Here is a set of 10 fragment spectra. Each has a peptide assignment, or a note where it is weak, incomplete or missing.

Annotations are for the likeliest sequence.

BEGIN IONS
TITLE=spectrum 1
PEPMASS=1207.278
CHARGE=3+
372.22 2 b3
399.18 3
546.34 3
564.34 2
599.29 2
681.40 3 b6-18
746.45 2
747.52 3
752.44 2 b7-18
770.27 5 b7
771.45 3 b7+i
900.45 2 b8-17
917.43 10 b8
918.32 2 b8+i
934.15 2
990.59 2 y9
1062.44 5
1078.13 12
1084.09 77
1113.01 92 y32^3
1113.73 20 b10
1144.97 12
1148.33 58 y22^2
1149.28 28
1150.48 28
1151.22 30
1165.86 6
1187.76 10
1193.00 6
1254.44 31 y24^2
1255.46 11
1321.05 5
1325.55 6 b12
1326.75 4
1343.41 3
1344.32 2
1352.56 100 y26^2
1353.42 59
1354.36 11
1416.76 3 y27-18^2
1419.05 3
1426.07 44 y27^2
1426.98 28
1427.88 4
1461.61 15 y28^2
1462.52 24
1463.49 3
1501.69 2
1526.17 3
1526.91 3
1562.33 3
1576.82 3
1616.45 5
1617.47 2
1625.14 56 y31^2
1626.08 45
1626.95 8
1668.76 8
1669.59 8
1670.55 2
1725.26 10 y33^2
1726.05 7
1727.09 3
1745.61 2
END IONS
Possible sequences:
1. [Carbamyl]-QLSPTEAFPVLVGDM[Oxidation]DNSGSLNAQVIHQLGPGLR	0.35

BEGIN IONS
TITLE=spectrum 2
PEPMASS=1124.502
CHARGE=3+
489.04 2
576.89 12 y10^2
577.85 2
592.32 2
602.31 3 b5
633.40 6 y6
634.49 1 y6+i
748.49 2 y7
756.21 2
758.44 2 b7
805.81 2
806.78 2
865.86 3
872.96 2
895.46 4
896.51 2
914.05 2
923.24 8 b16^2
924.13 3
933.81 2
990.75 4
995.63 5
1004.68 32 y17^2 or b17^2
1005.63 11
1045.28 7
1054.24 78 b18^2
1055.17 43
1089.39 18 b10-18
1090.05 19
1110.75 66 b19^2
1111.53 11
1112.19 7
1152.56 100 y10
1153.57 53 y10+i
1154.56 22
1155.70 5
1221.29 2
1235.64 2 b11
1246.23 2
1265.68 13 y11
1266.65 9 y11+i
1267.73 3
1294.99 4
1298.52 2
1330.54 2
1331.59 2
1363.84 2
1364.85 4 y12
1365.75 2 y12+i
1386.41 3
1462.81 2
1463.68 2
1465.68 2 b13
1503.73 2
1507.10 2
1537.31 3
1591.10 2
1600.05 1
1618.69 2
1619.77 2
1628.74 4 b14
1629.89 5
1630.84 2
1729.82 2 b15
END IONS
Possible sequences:
1. [Carbamyl]-GMQELGVHPDQETYTDYVIPC[Carbamidomethyl]FDSVNSAR	0.75

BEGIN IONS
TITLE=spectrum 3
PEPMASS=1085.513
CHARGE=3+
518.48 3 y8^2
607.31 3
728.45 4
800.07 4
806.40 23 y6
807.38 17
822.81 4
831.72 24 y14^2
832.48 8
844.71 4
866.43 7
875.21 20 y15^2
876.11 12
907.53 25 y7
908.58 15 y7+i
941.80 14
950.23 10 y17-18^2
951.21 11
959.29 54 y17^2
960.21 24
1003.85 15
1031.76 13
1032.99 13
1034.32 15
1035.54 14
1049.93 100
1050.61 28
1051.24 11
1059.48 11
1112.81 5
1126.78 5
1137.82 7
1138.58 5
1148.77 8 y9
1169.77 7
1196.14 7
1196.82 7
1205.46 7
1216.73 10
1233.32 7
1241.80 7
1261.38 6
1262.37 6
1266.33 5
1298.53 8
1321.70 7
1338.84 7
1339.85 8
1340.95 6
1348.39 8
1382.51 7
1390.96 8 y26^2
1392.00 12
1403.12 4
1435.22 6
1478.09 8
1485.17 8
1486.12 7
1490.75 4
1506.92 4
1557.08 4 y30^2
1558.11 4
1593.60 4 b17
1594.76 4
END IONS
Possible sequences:
1. [Carbamyl]-VASSSSGNNFLSGSPASPMGDILQTPQFQMR	0.35

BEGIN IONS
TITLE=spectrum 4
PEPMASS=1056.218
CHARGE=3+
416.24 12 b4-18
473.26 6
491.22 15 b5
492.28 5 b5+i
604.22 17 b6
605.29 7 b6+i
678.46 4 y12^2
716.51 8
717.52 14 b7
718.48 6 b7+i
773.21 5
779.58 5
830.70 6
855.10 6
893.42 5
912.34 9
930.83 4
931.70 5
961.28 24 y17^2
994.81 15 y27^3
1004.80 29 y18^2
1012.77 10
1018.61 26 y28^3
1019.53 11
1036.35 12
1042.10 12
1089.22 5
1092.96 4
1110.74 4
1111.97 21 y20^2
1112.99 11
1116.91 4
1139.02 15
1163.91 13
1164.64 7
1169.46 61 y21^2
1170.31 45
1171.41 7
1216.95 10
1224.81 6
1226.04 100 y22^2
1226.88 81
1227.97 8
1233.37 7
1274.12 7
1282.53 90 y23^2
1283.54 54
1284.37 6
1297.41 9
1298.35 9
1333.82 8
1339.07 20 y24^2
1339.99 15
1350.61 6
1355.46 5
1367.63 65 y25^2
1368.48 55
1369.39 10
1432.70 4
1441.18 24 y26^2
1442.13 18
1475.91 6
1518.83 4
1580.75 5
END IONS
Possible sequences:
1. [Carbamyl]-AATFGLILDDVSLTHLTFGKEFTEAVEAK	0.40

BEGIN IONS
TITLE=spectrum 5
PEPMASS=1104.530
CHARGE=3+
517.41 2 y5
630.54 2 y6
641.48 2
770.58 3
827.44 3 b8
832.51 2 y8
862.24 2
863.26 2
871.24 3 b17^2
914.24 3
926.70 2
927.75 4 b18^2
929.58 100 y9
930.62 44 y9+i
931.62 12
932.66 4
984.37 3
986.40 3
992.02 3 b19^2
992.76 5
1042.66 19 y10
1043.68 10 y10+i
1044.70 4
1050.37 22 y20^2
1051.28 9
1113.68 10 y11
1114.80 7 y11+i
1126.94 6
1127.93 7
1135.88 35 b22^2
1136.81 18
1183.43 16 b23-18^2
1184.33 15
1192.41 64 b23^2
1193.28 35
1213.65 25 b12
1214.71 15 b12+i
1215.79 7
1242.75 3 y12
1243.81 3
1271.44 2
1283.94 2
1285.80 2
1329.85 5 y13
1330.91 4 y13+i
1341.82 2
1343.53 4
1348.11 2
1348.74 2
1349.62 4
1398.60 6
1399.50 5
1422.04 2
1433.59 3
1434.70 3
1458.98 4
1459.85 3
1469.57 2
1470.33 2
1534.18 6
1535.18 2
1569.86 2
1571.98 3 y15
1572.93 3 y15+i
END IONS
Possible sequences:
1. [Carbamidomethyl]-SPGKAEAESDALPDDTVIESEALPSDIAAEAR	0.25
2. SPGKAEAE[Carbamidomethyl]SDALPDDTVIESEALPSDIAAEAR	0.15
3. SPGKAE[Carbamidomethyl]AESDALPDDTVIESEALPSDIAAEAR	0.10
4. SPGKAEAESD[Carbamidomethyl]ALPDDTVIESEALPSDIAAEAR	0.10
The site of the modification is ambiguous.

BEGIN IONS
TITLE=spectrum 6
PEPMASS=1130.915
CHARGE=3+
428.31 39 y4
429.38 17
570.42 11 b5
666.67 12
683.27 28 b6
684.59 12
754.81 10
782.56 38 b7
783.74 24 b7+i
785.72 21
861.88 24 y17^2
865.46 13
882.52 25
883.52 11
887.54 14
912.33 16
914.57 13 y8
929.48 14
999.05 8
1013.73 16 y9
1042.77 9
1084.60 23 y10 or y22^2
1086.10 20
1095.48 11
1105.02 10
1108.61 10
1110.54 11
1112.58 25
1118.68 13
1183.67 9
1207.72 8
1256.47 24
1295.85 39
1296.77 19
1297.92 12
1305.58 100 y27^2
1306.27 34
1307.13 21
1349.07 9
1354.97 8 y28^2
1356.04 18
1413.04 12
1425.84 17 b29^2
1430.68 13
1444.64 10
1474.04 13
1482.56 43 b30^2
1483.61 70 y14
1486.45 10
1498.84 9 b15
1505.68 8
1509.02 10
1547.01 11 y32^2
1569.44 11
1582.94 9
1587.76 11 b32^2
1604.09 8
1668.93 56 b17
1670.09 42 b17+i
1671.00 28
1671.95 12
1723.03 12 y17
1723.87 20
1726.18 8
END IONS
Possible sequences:
1. [Carbamidomethyl]-IQDVGLVPMGGVMSGAVPAAAAQEAVEEDIPIAK	0.40

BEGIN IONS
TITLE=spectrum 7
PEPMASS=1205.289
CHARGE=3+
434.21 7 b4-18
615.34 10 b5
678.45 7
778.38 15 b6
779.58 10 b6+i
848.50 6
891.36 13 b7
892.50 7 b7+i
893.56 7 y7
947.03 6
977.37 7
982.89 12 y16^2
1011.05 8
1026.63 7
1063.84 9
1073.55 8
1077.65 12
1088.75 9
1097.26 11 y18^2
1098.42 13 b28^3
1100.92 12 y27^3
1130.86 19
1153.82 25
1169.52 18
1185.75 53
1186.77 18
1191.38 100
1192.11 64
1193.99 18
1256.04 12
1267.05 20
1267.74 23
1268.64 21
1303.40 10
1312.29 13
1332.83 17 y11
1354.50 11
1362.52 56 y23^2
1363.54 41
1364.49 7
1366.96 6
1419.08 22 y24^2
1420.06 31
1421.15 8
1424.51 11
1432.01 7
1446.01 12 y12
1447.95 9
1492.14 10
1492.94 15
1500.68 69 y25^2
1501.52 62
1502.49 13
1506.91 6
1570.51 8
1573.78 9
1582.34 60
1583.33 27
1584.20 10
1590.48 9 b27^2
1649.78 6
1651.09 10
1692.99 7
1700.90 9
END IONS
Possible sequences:
1. [Carbamyl]-IASHYYITNDTVQTYNQLLKPTLSEIELFR	0.35

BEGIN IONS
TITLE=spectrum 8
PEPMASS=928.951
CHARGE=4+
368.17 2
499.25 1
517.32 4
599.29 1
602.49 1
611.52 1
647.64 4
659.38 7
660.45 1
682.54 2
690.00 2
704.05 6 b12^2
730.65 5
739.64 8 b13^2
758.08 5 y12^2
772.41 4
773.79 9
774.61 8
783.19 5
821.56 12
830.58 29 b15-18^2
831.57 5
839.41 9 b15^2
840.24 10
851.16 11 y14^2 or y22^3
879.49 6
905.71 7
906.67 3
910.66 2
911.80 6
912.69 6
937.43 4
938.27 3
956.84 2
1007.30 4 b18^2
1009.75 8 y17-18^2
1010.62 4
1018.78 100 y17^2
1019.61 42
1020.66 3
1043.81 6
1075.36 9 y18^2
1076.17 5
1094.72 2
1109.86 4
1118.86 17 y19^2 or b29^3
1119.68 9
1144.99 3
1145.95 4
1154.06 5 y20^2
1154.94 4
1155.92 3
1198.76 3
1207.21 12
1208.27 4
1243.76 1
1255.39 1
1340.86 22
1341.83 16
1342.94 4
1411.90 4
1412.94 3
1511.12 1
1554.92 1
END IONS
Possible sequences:
1. SVDLHPTEPWMLASLYN[Deamidated]GSVC[Carbamidomethyl]VWNHETQTLVK	0.80
2. SVDLHPTEPWMLASLYNGSVC[Carbamidomethyl]VWNHETQ[Deamidated]TLVK	0.05
The site of the modification is ambiguous.

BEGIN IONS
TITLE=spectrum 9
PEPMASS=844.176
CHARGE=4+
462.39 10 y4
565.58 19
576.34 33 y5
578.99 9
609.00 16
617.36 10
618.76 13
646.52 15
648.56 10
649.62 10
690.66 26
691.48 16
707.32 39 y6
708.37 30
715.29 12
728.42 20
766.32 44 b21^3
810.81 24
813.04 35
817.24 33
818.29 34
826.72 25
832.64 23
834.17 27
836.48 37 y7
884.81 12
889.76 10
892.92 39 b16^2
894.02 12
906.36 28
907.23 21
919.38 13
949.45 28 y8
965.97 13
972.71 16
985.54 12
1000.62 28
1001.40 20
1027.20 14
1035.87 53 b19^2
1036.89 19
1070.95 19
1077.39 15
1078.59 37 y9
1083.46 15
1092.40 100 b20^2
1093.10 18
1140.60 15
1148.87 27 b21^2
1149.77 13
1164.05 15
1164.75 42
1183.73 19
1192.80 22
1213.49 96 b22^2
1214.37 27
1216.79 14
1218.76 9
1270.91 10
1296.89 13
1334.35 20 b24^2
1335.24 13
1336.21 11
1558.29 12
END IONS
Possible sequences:
1. IVKPNGEK[Carbamyl]PDEFESGISQALLELEMNSDLK	0.15
2. [Carbamyl]-IVKPNGEKPDEFESGISQALLELEMNSDLK	0.15
3. IVK[Carbamyl]PNGEKPDEFESGISQALLELEMNSDLK	0.05
The site of the modification is ambiguous.

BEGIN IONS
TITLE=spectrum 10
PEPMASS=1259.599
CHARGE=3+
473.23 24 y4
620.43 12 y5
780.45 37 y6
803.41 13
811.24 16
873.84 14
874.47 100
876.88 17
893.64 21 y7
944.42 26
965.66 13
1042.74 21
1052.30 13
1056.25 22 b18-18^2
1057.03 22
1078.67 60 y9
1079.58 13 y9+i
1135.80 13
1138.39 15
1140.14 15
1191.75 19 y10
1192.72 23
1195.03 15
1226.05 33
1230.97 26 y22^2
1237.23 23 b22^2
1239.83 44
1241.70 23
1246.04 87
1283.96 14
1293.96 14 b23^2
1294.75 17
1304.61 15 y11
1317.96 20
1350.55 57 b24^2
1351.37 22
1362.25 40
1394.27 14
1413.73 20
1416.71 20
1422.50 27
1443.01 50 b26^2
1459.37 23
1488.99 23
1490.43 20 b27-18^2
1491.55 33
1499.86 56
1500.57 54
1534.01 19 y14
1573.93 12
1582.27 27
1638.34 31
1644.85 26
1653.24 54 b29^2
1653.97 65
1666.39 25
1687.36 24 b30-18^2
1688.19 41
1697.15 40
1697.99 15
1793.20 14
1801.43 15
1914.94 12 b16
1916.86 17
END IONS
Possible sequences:
1. [Carbamyl]-DGQAMLWDLNEGKHLYTLDGGDIINALC[Carbamidomethyl]FSPNR	0.25
2. DGQAMLWDLNEGK[Carbamyl]HLYTLDGGDIINALC[Carbamidomethyl]FSPNR	0.05
The site of the modification is ambiguous.

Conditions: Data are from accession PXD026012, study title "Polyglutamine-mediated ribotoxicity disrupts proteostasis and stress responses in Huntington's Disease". Organisms in this study: Homo sapiens and Mus musculus. The peptides come from proteins digested with trypsin. The fragment scans are low resolution (about ±0.5 m/z).